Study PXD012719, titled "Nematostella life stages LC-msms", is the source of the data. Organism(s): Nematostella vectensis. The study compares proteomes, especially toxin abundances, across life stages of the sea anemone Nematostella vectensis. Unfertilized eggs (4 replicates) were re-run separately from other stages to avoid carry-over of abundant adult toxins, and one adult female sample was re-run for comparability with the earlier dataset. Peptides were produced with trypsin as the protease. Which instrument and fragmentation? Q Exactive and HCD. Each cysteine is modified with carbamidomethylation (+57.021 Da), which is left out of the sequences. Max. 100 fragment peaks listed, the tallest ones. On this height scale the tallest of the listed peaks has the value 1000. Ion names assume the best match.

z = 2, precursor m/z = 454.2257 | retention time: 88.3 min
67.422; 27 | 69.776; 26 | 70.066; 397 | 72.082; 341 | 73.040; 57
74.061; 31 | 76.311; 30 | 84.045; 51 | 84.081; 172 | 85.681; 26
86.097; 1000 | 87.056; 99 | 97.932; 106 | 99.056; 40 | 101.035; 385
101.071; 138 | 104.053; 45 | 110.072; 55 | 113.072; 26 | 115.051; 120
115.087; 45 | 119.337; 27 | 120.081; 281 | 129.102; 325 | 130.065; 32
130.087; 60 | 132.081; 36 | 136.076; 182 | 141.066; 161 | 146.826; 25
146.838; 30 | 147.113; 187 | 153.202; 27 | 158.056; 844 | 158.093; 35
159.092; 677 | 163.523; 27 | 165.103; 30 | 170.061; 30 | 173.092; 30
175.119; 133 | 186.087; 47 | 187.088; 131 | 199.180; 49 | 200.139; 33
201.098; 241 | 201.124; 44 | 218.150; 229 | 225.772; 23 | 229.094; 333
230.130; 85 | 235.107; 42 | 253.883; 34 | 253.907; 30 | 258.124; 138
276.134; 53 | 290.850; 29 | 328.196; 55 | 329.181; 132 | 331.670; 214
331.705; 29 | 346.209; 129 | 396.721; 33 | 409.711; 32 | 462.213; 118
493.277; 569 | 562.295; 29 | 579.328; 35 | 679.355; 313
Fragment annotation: y1 +K = 147.113, y2 +A = 218.150, y3 +Q = 346.209, y4 +F = 493.277, y5 +W = 679.355, b1 +(+43.01)-G = 101.035, b2 +G = 158.056, b3 +A = 229.094, y1-H2O = 129.102, y1-NH3 = 130.087, y2-H2O = 200.139, y2-NH3 = 201.124, y3-H2O = 328.196, y3-NH3 = 329.181, y5-NH3++ = 331.670, a1 = 73.040, a3 = 201.098, internal-AW-CO = 230.130, internal-AW = 258.124, internal-FQ = 276.134, internal-WFQ = 462.213, imm(Q-NH3) = 84.045, imm(K-NH3) = 84.081, imm(Q) = 101.071, imm(F) = 120.081, imm(W) = 159.092
Candidates, best first:
- (+43.01)-GGAWFQAK	0.85
Modifications: carbamylation on the N-terminus | Molecular formula: C42H58N12O11 | Taxon: Nematostella vectensis | Order taken from the database: none